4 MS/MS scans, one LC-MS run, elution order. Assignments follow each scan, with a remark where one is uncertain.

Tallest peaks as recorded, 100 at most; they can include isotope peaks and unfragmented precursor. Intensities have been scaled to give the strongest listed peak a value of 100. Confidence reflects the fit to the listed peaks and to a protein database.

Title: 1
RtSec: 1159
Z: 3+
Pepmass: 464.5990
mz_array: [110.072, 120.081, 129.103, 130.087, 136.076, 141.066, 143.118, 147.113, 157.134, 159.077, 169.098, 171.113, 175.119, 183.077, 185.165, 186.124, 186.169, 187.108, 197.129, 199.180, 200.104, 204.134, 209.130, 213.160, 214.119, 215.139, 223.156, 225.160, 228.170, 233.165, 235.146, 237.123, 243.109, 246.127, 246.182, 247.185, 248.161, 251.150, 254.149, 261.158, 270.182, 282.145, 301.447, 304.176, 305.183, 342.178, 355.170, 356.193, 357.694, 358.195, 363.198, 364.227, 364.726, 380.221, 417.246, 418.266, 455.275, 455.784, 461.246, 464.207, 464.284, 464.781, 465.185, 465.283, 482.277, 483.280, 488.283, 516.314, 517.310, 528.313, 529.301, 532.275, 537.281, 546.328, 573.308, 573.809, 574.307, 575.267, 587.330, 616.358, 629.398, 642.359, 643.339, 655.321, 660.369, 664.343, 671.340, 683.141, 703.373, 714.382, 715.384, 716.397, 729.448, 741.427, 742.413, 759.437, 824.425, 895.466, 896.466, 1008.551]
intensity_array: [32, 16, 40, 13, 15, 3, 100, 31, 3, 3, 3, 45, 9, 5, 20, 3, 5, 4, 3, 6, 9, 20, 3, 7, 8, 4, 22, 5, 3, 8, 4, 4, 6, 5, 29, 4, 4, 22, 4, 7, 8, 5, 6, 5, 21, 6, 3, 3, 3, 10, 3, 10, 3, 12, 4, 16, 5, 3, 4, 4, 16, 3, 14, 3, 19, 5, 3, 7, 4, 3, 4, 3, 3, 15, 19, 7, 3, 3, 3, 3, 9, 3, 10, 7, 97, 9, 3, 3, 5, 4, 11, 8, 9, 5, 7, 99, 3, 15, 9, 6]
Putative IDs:
#1 FQLLEKVDVNGK via the M+2 peak [0.45]
#2 none of these [0.55]
Precursor neutral mass: 1390.775 Da (M+2 peak)
Annotated peaks:
b6+ 759.437
y1-H2O+ 129.103
y1+ 147.113
y2+ 204.134
immonium F 120.081
y1-NH3+ 130.087
b6++ 380.221
b6-NH3+ 742.413
b6-H2O+ 741.427
y4+ 417.246
y2-NH3+ 187.108
y2-H2O+ 186.124
y4++ 209.130
y5+ 532.275

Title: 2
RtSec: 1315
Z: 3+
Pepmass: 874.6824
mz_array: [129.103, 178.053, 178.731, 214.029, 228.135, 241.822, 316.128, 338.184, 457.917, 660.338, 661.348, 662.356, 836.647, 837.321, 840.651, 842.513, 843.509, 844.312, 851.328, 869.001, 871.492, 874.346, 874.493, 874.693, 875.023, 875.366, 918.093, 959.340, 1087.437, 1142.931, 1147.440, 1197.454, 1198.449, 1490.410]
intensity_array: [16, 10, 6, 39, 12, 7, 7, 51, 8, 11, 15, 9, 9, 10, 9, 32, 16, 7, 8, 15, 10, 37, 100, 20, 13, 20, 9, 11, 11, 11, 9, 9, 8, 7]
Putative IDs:
#1 LNTC(cam)SC(cam)HATC(cam)ESLKDC(cam)C(cam)ADYR via the M+1 peak [0.90]
Monoisotopic mass: 2620.0233 Da; Share of listed intensity explained: 18%; Bond coverage: 5 of 20; Protein's organism: Danio rerio; Precursor neutral mass: 2621.025 Da (M+1 peak); Residues the ladder does not order: L1-N2, T3-L13, C16-D19, Y20-R21
Annotated peaks:
y2+ 338.184
b2+ 228.135
y7+ 959.340
y8+ 1087.437
y19++ 1197.454
y6+ 844.312

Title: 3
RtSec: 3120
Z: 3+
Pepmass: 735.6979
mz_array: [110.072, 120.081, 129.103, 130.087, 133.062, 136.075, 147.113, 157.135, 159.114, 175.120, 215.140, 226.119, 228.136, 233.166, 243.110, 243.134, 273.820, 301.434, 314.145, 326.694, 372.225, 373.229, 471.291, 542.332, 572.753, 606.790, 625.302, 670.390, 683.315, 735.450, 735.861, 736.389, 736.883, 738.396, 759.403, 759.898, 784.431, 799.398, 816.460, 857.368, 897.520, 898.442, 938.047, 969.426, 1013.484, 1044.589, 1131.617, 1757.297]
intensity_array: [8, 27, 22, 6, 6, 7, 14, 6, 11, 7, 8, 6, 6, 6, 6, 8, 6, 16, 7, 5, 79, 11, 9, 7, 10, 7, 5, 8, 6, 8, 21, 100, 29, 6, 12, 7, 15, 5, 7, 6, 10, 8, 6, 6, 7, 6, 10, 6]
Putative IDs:
#1 SVGKGDEDSAQSFLNQAVPGAK [0.90]
Monoisotopic mass: 2204.0709 Da; Share of listed intensity explained: 44%; Bond coverage: 9 of 21; Protein's organism: Danio rerio; Precursor neutral mass: 2204.072 Da; Residues the ladder does not order: S1-K4, G5-Q11, V18-A21
Annotated peaks:
b4+ 372.225
immonium F 120.081
y1-H2O+ 129.103
y8+ 784.431
y1+ 147.113
b4+ iso1 373.229
a2+ 159.114
y11+ 1131.617
y9+ 897.520
y5+ 471.291
y7+ 670.390
int. NQA 314.145
y6+ 542.332
int. NQ 243.110
y10+ 1044.589
b9-H2O+ 857.368
y1-NH3+ 130.087
b3-H2O+ 226.119
int. LN 228.136

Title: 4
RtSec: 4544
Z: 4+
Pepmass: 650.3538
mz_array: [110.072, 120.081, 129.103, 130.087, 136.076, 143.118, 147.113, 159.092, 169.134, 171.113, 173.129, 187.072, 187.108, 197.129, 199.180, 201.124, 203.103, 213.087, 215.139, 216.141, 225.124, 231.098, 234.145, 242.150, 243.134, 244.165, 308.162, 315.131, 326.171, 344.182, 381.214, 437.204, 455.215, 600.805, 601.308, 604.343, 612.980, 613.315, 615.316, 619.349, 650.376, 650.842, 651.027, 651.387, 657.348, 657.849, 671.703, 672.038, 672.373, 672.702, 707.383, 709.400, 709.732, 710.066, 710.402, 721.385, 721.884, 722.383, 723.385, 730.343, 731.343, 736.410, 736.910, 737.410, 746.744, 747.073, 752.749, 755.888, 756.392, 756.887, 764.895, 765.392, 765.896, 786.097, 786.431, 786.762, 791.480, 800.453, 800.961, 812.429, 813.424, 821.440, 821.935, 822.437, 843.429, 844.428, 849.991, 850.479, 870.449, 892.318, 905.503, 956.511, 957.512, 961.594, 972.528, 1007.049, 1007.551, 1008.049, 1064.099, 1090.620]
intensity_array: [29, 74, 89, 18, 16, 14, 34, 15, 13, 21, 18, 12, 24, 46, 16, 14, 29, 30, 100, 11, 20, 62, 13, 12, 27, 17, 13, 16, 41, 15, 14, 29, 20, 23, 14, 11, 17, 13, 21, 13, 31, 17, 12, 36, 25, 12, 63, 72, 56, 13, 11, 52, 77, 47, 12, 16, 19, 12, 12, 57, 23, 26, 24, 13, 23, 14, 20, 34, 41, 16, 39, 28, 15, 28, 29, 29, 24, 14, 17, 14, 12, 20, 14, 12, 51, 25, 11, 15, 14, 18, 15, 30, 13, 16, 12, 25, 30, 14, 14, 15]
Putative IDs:
#1 ELTELGEQVKPHFEGIFK(cam)ALQK [0.70]
#2 none of these [0.30]
Precursor neutral mass: 2597.386 Da
Annotated peaks:
a2+ 215.139
y1-H2O+ 129.103
y18+++ iso1 709.732
immonium F 120.081
y17+++ iso1 672.038
y17+++ 671.703
y17+++ iso2 672.373
y18+++ 709.400
y18+++ iso2 710.066
b3-H2O+ 326.171
y1+ 147.113
y17++ iso1 1007.551
y20+++ iso1 786.431
y20+++ iso2 786.762
immonium H 110.072
y20+++ 786.097
b2+ 243.134
y12++ 736.410
y17++ 1007.049
y12++ iso1 736.910
y6+ 791.480
b4-H2O+ 455.215
b2-H2O+ 225.124
y1-NH3+ 130.087
y13++ iso1 800.961
y8+ 961.594
int. GEQ 315.131
y9+ 1090.620
b3+ 344.182
y15-NH3++ 905.503
y13++ 800.453
y17++ iso2 1008.049
y10++ 619.349
y17+++ iso3 672.702
y12++ iso2 737.410
y18+++ iso3 710.402
a2+ iso1 216.141
y14++ 849.991

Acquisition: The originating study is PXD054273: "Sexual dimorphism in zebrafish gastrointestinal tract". The sample comes from Danio rerio. Sample conditions: material: gastrointestinal tract. Digestion enzyme: trypsin. For these measurements the instrument was Q Exactive HF and fragmentation was done by HCD.